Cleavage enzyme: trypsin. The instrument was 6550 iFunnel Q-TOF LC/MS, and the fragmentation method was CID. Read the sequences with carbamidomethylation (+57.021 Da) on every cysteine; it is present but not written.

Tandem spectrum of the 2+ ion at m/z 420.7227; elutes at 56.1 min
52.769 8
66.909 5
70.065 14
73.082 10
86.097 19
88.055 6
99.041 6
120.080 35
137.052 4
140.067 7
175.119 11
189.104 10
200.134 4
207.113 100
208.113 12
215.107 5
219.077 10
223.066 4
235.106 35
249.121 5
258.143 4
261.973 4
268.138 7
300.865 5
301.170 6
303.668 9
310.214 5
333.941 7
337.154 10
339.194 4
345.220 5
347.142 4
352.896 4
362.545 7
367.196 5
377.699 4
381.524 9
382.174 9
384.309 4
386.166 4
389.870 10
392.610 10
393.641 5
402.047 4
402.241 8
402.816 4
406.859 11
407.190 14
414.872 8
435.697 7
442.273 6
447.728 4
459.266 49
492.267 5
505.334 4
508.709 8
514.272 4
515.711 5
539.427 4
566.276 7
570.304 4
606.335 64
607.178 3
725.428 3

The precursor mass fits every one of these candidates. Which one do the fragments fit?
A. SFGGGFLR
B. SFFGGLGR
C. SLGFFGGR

B. Match counts for b and y ions: 4 for A, 8 for B and 2 for C.

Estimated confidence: 0.95
Peak identities: 86.097 L/I immonium; 120.080 F immonium; 175.119 y1; 207.113 a2; 235.106 b2; 303.668 y6++; 345.220 y3; 382.174 b3; 402.241 y4; 459.266 y5; 606.335 y6